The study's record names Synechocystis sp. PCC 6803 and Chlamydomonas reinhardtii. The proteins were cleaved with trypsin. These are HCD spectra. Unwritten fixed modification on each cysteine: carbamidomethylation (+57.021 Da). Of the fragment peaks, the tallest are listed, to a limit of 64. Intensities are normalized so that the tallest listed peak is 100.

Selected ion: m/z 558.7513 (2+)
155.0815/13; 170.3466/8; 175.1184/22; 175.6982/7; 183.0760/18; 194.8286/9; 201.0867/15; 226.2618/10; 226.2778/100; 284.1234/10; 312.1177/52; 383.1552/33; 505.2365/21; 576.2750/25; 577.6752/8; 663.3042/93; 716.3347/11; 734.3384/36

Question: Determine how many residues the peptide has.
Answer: The peptide is 11 residues long.

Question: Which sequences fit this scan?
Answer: (-17.03)-QAEAASATNDR (prob. 0.99)

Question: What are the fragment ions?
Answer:
175.12	y1 +R
505.24	y4 +TND
576.28	y5 +A
663.30	y6 +S
734.34	y7 +A
183.08	b2 +(-17.03)-QA
312.12	b3 +E
383.16	b4 +A
716.33	y7-H2O
155.08	a2
284.12	a3
201.09	internal AE

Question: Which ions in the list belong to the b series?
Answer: b2, b3 and b4.

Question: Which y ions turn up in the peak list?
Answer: y1, y4, y5, y6 and y7.

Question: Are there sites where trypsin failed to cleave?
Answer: None present.

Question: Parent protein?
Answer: UDP-3-O-acyl-N-acetylglucosamine deacetylase (CHLRE_16g653350v5, A0A2K3CSZ9, Chlamydomonas reinhardtii), residues 65 to 75.